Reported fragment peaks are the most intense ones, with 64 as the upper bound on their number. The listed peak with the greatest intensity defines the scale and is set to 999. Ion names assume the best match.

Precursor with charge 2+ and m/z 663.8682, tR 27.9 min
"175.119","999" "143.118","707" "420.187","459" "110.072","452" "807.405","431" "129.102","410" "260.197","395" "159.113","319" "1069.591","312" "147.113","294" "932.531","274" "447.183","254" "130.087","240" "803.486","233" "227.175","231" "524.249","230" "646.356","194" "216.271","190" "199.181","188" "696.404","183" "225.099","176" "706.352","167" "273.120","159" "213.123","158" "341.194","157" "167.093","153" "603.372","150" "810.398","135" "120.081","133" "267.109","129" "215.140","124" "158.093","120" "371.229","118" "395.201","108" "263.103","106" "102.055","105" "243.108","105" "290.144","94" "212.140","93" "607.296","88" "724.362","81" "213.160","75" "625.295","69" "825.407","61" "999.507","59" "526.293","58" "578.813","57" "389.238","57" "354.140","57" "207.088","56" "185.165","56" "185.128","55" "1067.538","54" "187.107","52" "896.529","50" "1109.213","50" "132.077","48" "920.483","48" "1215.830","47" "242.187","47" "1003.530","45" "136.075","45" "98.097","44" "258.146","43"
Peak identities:
immonium E 102.055
immonium H 110.072
y1-H2O 129.102
y1-NH3 130.087
a1 143.118
y1 147.113
int(SH-H2O) 207.088
int(TI) 215.140
int(SH) 225.099
y2-H2O 242.187
b2 258.146
y2 260.197
int(HE) 267.109
int(SHE) 354.140
y3-H2O 371.229
y3 389.238
b3 395.201
b4 524.249
y9-H2O²⁺ 526.293
y10²⁺ 578.813
y5 603.372
b5 625.295
b6-H2O 706.352
b6 724.362
y7 803.486
b7-H2O 807.405
b7 825.407
b8-H2O 920.483
y8 932.531
b9 1067.538
y9 1069.591
Ranked matches:
* [Carbamidomethyl]-LSHETVTIELK 85%
* something unlisted 15%
PTMs: carbamidomethylation on the N-terminus
Chemical formula: C58H99N15O20
Calculated mass: 1325.7191 Da
Explained intensity: 53%
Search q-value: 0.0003
Taxon: Mus musculus
Order not fixed by the main ion series: none

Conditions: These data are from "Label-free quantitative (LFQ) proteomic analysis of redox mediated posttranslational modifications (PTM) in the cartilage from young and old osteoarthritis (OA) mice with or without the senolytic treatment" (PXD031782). The sample was taken from Mus musculus. Recorded for this sample: strain: C57BL/6; material: knee joint cartilage; health: osteoarthritis (anterior cruciate ligament transection). Digested with trypsin. The measurements were made on Q Exactive HF.